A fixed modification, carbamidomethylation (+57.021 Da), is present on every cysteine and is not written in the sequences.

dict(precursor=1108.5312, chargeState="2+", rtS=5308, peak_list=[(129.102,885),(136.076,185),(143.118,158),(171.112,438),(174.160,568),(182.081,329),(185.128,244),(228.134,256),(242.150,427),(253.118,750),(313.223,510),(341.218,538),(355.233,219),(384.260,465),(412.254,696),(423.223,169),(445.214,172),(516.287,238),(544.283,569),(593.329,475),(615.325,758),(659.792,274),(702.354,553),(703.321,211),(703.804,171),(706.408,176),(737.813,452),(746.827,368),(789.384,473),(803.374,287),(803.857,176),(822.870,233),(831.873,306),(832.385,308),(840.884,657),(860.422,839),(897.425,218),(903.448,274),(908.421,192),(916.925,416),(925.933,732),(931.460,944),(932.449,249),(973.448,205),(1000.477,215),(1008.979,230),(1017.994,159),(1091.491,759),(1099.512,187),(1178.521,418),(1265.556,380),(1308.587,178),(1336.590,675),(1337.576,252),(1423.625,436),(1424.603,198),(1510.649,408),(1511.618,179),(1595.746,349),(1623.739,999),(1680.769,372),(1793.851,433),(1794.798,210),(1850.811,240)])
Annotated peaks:
- 182.081: y1
- 253.118: y2
- 423.223: y4
- 593.329: y6
- 706.408: y7
- 445.214: b4
- 544.283: b5
- 615.325: b6
- 702.354: b7
- 789.384: b8
- 860.422: b9
- 931.460: b10
- 1091.491: b11
- 1178.521: b12
- 1265.556: b13
- 1336.590: b14
- 1423.625: b15
- 1510.649: b16
- 1623.739: b17
- 1680.769: b18
- 840.884: b18++
- 1793.851: b19
- 897.425: b19++
- 925.933: b20++
- 1017.994: b22++
- 659.792: b14-H2O++
- 703.804: b15-NH3++
- 746.827: b16-H2O++
- 803.374: b17-H2O++
- 803.857: b17-NH3++
- 831.873: b18-H2O++
- 916.925: b20-H2O++
- 516.287: a5
- 1595.746: a17
- 143.118: int. VA-CO
- 171.112: int. VA
- 185.128: int. LA
- 228.134: int. GLG
- 242.150: int. GLA
- 341.218: int. LGLG
- 355.233: int. LGLA
- 136.076: Imm-Y
Best hit: SRSNVASSAACSSASSLGLGLAY (confidence 99%)
PTMs: only the fixed ones
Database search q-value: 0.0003
From protein: Alpha-internexin (INA, Q16352)
Protein positions: 44-66
Organism: Homo sapiens
Measured neutral mass: 2215.048 Da
Order not shown by the fragments: S1-N4

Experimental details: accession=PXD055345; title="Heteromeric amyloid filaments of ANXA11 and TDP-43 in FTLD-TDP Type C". The sample comes from Homo sapiens. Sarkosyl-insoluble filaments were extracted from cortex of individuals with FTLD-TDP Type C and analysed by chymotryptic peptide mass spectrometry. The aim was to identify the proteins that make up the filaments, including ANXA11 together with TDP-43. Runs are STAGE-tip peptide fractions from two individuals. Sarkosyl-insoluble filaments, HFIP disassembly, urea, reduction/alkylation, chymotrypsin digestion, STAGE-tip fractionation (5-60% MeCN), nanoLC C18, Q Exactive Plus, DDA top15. Recorded for this sample: material: prefrontal cortex, sarkosyl-insoluble filament extract; clinical group: FTLD-TDP type C; extract: sarkosyl-insoluble, chymotrypsin digest; fraction: 1. Digestion: chymotrypsin. Run on Q Exactive Plus, fragmented with HCD.